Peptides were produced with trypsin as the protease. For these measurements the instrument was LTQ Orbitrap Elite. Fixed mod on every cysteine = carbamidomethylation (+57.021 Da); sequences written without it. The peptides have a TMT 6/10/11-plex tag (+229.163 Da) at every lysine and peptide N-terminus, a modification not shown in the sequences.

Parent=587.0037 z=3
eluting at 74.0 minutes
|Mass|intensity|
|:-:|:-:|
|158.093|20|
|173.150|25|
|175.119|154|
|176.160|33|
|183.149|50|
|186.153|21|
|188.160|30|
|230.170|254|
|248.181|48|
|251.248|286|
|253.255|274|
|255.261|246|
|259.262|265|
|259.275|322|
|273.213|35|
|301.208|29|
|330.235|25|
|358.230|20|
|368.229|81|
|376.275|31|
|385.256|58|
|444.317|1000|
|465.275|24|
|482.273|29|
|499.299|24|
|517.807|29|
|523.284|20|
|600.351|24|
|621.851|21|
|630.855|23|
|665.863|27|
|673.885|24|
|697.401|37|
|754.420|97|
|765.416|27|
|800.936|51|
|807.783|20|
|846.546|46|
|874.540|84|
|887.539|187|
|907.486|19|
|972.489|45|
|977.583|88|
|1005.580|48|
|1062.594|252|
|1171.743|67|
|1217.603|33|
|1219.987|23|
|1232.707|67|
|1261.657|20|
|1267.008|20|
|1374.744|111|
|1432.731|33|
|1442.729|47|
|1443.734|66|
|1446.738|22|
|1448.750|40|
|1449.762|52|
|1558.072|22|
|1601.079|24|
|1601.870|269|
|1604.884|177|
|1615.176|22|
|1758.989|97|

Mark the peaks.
{"175.119": "y1 +R", "385.256": "y3 +PI", "499.299": "y4 +N", "600.351": "y5 +T", "697.401": "y6 +P", "754.420": "y7 +G", "972.489": "y9 +SM", "301.208": "b1 +A", "874.540": "b4 +KES", "1005.580": "b5 +M", "1062.594": "b6 +G", "630.855": "b8^2 +PT", "1374.744": "b9 +N", "158.093": "y1-17", "368.229": "y3-17", "482.273": "y4-17", "621.851": "b8-18^2", "273.213": "a1", "846.546": "a4", "977.583": "a5", "1758.989": "precursor", "523.284": "internal PTNPI", "230.170": "cleaved tag"}

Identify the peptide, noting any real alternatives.
AKESMGPTNPIR - very high, 99%